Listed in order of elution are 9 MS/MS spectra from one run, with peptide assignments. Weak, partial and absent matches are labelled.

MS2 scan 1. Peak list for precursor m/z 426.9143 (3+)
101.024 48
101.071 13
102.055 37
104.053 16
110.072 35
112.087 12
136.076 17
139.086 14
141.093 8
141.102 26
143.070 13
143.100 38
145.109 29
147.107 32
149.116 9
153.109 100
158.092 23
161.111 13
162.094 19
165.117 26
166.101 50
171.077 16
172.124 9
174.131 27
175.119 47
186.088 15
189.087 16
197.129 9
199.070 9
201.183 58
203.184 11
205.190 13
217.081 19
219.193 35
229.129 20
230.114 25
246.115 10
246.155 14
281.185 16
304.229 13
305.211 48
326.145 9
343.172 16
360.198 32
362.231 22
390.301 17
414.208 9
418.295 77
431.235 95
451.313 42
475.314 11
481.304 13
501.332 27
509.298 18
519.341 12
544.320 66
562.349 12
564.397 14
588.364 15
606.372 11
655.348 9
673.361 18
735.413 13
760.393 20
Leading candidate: [iTRAQ8plex]-LTSELANAR
ID confidence: very high, 99%
Other candidates: none
Chemical formula: C47[13C]7H95N16[15N]O18 | Bond coverage: 8 of 8 | Measured neutral mass: 1277.721 Da
Interpreted peaks: immonium E (102.055); immonium R-NH3 (112.087); y1-NH3 (158.092); y1 (175.119); y2-NH3 (229.129); y2 (246.155); tag ion (305.211); y3-NH3 (343.172); y3 (360.198); a1 (390.301); y4-NH3 (414.208); b1 (418.295); y4 (431.235); b2-H2O (501.332); b2 (519.341); y5 (544.320); b3-H2O (588.364); b3 (606.372); y6-H2O (655.348); y6 (673.361); b4 (735.413); y7 (760.393)

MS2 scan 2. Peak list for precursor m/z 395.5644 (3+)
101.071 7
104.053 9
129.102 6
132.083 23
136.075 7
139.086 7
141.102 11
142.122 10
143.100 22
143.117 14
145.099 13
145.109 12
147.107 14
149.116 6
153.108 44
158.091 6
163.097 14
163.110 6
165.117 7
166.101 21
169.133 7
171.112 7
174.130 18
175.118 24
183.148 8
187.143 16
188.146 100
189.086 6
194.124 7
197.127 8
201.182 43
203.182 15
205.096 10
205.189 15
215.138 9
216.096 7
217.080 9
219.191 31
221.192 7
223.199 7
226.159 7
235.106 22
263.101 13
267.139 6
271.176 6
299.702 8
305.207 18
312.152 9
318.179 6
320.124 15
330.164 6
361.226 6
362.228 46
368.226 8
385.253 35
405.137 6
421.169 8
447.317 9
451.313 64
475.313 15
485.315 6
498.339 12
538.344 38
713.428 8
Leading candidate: LTDFGLSK[iTRAQ8plex]
ID confidence: moderate, 80%
Other candidates: ITDFGLSK[iTRAQ8plex] (very low, 15%)
These differ only by I and L, which have the same mass.
Measured neutral mass: 1183.671 Da
Interpreted peaks, taking the likeliest candidate: a2 (187.143); b2-H2O (197.127); b2 (215.138); y1++ (226.159); tag ion (305.207); b3-H2O (312.152); b3 (330.164); y1 (451.313); y2 (538.344)

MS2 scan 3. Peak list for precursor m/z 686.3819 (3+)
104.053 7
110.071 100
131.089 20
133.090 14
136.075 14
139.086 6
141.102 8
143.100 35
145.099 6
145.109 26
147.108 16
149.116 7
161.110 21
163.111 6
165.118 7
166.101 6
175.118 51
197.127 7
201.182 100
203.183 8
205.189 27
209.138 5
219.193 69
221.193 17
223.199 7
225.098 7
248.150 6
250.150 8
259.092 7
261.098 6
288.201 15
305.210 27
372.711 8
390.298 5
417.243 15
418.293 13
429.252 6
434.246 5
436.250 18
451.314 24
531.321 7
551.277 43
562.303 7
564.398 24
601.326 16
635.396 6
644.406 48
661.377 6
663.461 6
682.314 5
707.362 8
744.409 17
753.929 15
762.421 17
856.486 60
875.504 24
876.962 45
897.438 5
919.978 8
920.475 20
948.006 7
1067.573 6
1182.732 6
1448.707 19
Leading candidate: [iTRAQ8plex]-MDMSK[iTRAQ8plex]PDLTAALR
ID confidence: very high, 99%
Other candidates: none
Chemical formula: C74[13C]14H153N23[15N]2O26S2 | Bond coverage: 8 of 12 | Measured neutral mass: 2056.124 Da
Interpreted peaks: immonium M (104.053); y1 (175.118); y2 (288.201); tag ion (305.210); b1 (436.250); y5 (531.321); b2 (551.277); b5++ (601.326); y6 (644.406); b3 (682.314); b7++ (707.362); y11++ (753.929); y8 (856.486); b11-NH3++ (876.962)

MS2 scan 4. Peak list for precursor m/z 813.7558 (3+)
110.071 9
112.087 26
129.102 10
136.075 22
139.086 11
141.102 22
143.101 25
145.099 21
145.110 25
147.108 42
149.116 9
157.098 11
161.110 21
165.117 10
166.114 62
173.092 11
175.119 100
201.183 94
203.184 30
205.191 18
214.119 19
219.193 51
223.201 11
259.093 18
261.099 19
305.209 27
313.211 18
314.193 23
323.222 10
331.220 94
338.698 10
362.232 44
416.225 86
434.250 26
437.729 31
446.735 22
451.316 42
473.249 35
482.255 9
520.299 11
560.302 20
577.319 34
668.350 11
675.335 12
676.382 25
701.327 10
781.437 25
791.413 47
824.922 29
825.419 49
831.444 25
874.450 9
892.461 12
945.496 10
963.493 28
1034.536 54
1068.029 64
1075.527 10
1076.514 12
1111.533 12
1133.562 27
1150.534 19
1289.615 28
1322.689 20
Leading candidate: [iTRAQ8plex]-GTGGVDTAAVGGVFDVSNADRLG
ID confidence: high, 90%
Other candidates: none
Chemical formula: C96[13C]7H167N30[15N]O37 | Bond coverage: 9 of 22 | Measured neutral mass: 2438.246 Da
Interpreted peaks: immonium R-NH3 (112.087); int(GGV) (214.119); tag ion (305.209); b1 (362.232); y8++ (416.225); b3 (520.299); b4 (577.319); b5 (676.382); b6 (791.413); y17++ (824.922); y17++ M+1 (825.419); b7-H2O (874.450); b7 (892.461); b8-H2O (945.496); b8 (963.493); b9 (1034.536); y10-H2O (1075.527); y10-NH3 (1076.514); y13-NH3 (1289.615)

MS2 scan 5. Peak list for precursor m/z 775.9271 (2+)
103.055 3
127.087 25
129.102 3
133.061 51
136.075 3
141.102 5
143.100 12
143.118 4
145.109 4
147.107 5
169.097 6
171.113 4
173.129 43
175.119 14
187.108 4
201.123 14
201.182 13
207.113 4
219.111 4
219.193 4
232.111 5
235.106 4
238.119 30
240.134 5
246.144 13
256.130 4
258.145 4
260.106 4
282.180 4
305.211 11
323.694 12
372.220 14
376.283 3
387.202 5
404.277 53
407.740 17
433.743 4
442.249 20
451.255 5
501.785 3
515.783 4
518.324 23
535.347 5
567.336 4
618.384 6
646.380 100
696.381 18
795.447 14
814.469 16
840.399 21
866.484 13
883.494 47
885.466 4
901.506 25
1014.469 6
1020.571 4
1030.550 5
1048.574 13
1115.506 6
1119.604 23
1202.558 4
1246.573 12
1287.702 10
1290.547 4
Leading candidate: [iTRAQ8plex]-VNQPASFAVSLN
ID confidence: very high, 99%
Other candidates: none
Chemical formula: C62[13C]7H111N18[15N]O21 | Bond coverage: 9 of 11 | Measured neutral mass: 1549.840 Da
Interpreted peaks: y1 (133.061); int(PA-CO) (141.102); int(AV-CO) (143.118); int(PA) (169.097); int(AV) (171.113); int(SL-CO) (173.129); int(VS) (187.108); int(SL) (201.123); int(SF-CO) (207.113); int(FA) (219.111); int(SF) (235.106); int(PAS-H2O) (238.119); int(AVS-H2O) (240.134); y2 (246.144); int(PAS) (256.130); int(AVS) (258.145); tag ion (305.211); a1 (376.283); b1 (404.277); b2 (518.324); a3 (618.384); b3 (646.380); b5 (814.469); b6-H2O (883.494); b6 (901.506); a7 (1020.571); b7-H2O (1030.550); b7 (1048.574); b8 (1119.604); b10-H2O (1287.702)

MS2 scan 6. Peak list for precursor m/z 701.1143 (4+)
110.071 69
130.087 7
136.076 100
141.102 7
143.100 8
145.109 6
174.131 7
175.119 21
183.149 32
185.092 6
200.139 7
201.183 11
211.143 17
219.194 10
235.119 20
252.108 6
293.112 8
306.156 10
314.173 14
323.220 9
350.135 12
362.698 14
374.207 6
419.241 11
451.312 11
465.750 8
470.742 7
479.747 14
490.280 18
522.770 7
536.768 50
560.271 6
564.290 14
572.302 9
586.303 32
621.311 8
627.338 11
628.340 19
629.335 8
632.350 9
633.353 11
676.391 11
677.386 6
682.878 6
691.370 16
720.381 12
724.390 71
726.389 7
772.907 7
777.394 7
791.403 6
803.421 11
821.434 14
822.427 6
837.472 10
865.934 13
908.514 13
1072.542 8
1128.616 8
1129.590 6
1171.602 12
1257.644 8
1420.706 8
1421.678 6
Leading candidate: [iTRAQ8plex]-SGDGVTHNVPIYEGYALPHAIMR
ID confidence: very high, 99%
Other candidates: none
Chemical formula: C118[13C]7H193N34[15N]O36S | Bond coverage: 19 of 22 | Measured neutral mass: 2800.428 Da
Interpreted peaks: immonium H (110.071); immonium Y (136.076); y1 (175.119); int(PI-CO) (183.149); int(PI) (211.143); int(PH) (235.119); int(HN) (252.108); int(YE) (293.112); y2 (306.156); y5++ (314.173); int(YEG) (350.135); y6++ (362.698); int(PIY) (374.207); y3 (419.241); b7-H2O++ (470.742); b7++ (479.747); y4 (490.280); b8++ (536.768); int(PIYEG) (560.271); b3 (564.290); b9++ (586.303); b4 (621.311); y5 (627.338); y11++ (629.335); b11++ (691.370); b5 (720.381); y6 (724.390); b12++ (772.907); b6-H2O (803.421); b6 (821.434); y7 (837.472); b14++ (865.934); y8 (908.514); b8 (1072.542); y10 (1128.616); b9 (1171.602); y11 (1257.644); y12 (1420.706)

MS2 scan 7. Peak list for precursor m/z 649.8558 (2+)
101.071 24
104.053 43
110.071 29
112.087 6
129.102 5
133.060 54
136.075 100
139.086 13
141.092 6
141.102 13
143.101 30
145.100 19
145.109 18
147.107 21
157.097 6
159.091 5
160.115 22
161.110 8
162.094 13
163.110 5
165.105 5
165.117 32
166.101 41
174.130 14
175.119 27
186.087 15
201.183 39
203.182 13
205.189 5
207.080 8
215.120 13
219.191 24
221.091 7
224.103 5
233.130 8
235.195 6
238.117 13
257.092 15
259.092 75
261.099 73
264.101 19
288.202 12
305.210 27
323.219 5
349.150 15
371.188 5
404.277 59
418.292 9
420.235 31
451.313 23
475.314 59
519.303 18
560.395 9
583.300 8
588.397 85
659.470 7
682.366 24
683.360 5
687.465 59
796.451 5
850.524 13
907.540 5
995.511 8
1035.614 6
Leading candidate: [iTRAQ8plex]-VALVYGQMN
ID confidence: very high, 99%
Other candidates: none
Chemical formula: C51[13C]7H95N14[15N]O16S | Bond coverage: 8 of 8 | Measured neutral mass: 1297.697 Da
Interpreted peaks: immonium Q (101.071); immonium M (104.053); y1 (133.060); immonium Y (136.075); y2 (264.101); tag ion (305.210); int(YGQ) (349.150); b1 (404.277); b2 (475.314); a3 (560.395); b3 (588.397); a4 (659.470); b4 (687.465); b5 (850.524); b6 (907.540); b7 (1035.614)

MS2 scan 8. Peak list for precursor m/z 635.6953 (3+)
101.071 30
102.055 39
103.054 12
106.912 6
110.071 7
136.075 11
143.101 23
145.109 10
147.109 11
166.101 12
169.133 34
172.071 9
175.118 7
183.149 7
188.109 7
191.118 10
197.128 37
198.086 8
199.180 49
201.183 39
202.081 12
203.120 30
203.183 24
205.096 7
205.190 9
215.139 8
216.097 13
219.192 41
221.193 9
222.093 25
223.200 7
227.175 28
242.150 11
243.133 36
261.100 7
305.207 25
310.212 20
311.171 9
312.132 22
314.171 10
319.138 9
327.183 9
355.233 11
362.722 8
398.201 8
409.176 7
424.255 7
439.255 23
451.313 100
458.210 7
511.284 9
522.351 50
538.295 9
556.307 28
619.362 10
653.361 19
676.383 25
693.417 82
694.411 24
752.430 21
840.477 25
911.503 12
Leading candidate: LLQSNPVLEAFGNAK[iTRAQ8plex]
ID confidence: very high, 99%
Other candidates: none
Chemical formula: C79[13C]7H141N22[15N]O25 | Bond coverage: 9 of 14 | Measured neutral mass: 1904.064 Da
Interpreted peaks: immonium Q (101.071); immonium E (102.055); a2 (199.180); b2 (227.175); int(PVL) (310.212); int(NPV) (311.171); int(LEA) (314.171); int(FGN) (319.138); b3 (355.233); int(SNPV) (398.201); b4-H2O (424.255); int(PVLE) (439.255); y1 (451.313); y2 (522.351); b5-H2O (538.295); b5 (556.307); y3-NH3 (619.362); b6 (653.361); y4-NH3 (676.383); y4 (693.417); b7 (752.430); y5 (840.477)

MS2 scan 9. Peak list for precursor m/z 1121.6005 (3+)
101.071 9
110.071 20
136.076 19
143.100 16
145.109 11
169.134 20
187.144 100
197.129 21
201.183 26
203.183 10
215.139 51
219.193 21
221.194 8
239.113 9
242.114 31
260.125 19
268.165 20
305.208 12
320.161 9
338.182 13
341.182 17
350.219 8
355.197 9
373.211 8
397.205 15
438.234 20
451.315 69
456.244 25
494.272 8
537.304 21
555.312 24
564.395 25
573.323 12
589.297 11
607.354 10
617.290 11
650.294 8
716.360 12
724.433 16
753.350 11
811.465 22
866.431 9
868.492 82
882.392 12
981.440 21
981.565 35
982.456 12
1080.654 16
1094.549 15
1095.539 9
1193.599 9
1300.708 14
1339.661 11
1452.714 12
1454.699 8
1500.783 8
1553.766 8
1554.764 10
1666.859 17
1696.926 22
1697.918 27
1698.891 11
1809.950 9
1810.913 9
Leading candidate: TLTGTVIDSGDGVTHVIPVAEGYVIGSC[Carbamidomethyl]IK[iTRAQ8plex]
ID confidence: very high, 99%
Other candidates: none
Chemical formula: C141[13C]7H244N37[15N]O48S | Bond coverage: 15 of 29 | Measured neutral mass: 3361.780 Da
Interpreted peaks: immonium H (110.071); immonium Y (136.076); a2 (187.144); b2-H2O (197.129); b2 (215.139); int(TH) (239.113); int(TGT-H2O) (242.114); int(TGT) (260.125); int(PVA) (268.165); int(GYV) (320.161); int(VTH) (338.182); int(HVI) (350.219); b4-H2O (355.197); b4 (373.211); int(PVAE) (397.205); y1 (451.315); b5-H2O (456.244); b6-H2O (555.312); y2 (564.395); b6 (573.323); int(PVAEGY) (617.290); y3 (724.433); y4 (811.465); y5 (868.492); y6 (981.565); y7 (1080.654); y9 (1300.708); b15 (1454.699); y11 (1500.783); b16 (1553.766); b16 M+1 (1554.764); b17 (1666.859); y13 (1696.926); y13 M+1 (1697.918)

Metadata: The proteins were cleaved with trypsin. Data acquired on Q Exactive.